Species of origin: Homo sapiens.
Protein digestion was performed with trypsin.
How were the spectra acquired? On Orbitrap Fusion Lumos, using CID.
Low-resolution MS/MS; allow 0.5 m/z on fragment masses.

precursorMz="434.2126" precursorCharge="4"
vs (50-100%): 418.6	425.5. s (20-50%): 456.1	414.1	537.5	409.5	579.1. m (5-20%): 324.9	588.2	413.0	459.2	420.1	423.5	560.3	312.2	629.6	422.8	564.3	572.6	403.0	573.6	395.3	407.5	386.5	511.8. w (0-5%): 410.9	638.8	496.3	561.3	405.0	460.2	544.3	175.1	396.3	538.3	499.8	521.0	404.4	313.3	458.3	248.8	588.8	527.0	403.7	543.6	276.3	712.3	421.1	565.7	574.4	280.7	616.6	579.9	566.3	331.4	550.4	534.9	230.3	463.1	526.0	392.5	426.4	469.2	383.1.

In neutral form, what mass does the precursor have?
1732.821 Da, where the mass equals 4 times (m/z − 1.00728).

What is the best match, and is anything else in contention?
(tmt)-RFDFDYTTM(ox)HR
Match probability: 0.99

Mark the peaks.
y1 +R = 175.1, y2 +H = 312.2, y3 +M(ox) = 459.2, y4 +T = 560.3, y6++ +YT = 413.0, b3++ +(tmt)-RFD = 324.9, b5++ +FD = 456.1, b6++ +Y = 537.5, b7++ +T = 588.2, b8-H2O++ = 629.6, y3 isotope = 460.2, y4 isotope = 561.3

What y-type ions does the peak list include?
y1, y2, y3, y4 and y6.

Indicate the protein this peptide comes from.
Ubiquitin carboxyl-terminal hydrolase 47 (USP47, Q96K76), residues 392 to 402.

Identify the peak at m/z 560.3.
m/z 560.3 is due to y4, that is, the last 4 residues (TMHR), charge 1+.